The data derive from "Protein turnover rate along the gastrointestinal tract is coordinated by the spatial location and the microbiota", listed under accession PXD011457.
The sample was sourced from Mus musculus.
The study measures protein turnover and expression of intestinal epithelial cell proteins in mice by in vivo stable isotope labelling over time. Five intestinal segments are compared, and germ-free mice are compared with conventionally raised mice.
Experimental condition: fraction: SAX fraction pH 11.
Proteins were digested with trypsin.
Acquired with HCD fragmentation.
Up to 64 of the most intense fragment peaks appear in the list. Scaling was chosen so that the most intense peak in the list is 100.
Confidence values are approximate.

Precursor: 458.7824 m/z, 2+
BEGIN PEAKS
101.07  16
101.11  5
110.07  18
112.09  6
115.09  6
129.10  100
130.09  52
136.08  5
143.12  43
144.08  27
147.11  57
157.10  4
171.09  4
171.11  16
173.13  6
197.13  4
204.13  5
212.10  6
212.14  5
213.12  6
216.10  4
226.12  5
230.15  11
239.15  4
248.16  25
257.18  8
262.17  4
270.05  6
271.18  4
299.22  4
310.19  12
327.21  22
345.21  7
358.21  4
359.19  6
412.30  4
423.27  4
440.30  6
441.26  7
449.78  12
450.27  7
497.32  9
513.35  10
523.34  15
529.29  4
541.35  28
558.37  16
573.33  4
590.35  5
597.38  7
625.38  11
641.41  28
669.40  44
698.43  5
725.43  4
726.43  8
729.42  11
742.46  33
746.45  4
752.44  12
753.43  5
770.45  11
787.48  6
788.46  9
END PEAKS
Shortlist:
  AVRLTQTK 99%
Mods: none
Chemical formula: C39H73N13O12
Explained intensity: 75%
Bond coverage: 7 of 7
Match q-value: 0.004
From protein: Retinol-binding protein 2 (Rbp2, Q08652)
Location: 34-41
Species: Mus musculus
Order not shown by the fragments: none
Peak labels: 147.11 is y1+ | 248.16 is y2+ | 590.35 is y5+ | 746.45 is y6+ | 423.27 is y7++ | 171.11 is b2+ | 327.21 is b3+ | 440.30 is b4+ | 541.35 is b5+ | 271.18 is b5++ | 669.40 is b6+ | 770.45 is b7+ | 129.10 is y1-H2O+ | 130.09 is y1-NH3+ | 230.15 is y2-H2O+ | 358.21 is y3-H2O+ | 359.19 is y3-NH3+ | 573.33 is y5-NH3+ | 729.42 is y6-NH3+ | 310.19 is b3-NH3+ | 212.14 is b4-NH3++ | 523.34 is b5-H2O+ | 262.17 is b5-H2O++ | 752.44 is b7-H2O+ | 753.43 is b7-NH3+ | 143.12 is a2+ | 299.22 is a3+ | 412.30 is a4+ | 513.35 is a5+ | 641.41 is a6+ | 742.46 is a7+ | 449.78 is prec-H2O++ | 450.27 is prec-NH3++ | 101.07 is imm(Q) | 101.11 is imm(K) | 112.09 is imm(R-NH3)